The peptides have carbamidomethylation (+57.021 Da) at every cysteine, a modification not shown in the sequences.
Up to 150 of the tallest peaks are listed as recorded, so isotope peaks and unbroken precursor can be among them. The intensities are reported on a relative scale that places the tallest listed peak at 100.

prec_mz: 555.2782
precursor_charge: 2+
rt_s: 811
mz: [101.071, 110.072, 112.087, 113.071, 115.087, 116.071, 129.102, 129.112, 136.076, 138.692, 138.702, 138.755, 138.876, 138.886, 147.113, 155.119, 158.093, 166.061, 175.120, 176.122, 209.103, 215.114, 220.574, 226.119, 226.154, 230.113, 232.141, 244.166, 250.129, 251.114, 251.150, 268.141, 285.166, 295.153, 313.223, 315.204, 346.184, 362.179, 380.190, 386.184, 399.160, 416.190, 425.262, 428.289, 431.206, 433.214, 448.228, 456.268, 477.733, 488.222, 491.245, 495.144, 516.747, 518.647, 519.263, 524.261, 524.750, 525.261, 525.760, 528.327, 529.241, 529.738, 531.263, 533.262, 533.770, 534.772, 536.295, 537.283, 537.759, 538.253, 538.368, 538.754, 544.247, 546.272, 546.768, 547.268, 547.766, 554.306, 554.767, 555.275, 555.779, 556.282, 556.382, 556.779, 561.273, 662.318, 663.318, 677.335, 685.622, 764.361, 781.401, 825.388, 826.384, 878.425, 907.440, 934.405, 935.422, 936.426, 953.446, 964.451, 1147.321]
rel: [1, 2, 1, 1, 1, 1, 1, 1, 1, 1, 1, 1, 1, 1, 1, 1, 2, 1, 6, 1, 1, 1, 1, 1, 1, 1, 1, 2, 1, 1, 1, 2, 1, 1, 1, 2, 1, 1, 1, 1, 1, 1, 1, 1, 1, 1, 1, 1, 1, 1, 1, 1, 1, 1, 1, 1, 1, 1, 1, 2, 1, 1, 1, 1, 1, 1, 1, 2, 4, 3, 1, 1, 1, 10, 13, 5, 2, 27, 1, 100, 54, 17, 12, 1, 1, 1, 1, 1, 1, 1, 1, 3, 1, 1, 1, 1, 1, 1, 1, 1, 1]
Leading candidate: QRYTQSNGR
Certainty: secure
Modified residues: none | Elemental formula: C44H72N18O16 | Calculated monoisotopic mass: 1108.5374 Da | Matched intensity: 74% | Bonds covered: 8 of 8 | Source protein: Proteasome subunit alpha type-7 (PSMA7, O14818) | Neutral mass: 1108.542 Da | Residues whose order the peaks leave open: none
Marked peaks: 101.071: a1, 112.087: Imm-R-NH3, 129.112: Imm-R, 136.076: Imm-Y, 158.093: y1-NH3, 175.120: y1, 176.122: y1 13C, 215.114: y2-NH3, 230.113: internal-TQ, 232.141: y2, 268.141: b2-NH3, 285.166: b2, 346.184: y3, 416.190: y4-NH3, 431.206: b3-NH3, 433.214: y4, 448.228: b3, 491.245: y8++, 531.263: b4-H2O, 544.247: y5-NH3, 546.272: parent-H2O++, 546.768: parent-NH3++, 547.268: parent-NH3++ 13C, 547.766: parent-NH3++ 13C2, 555.275: parent++, 555.779: parent++ 13C, 556.282: parent++ 13C2, 556.779: parent++ 13C3, 561.273: y5, 662.318: y6, 663.318: y6 13C, 677.335: b5, 764.361: b6, 825.388: y7, 826.384: y7 13C, 878.425: b7, 907.440: a8, 935.422: b8, 936.426: b8 13C, 964.451: y8-NH3

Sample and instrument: Sample species: Homo sapiens. Sample details: material: cell line; clinical group: cervical cancer; strain: ME180C13. Protease for the digest: trypsin. The technique used to fragment the peptides was HCD.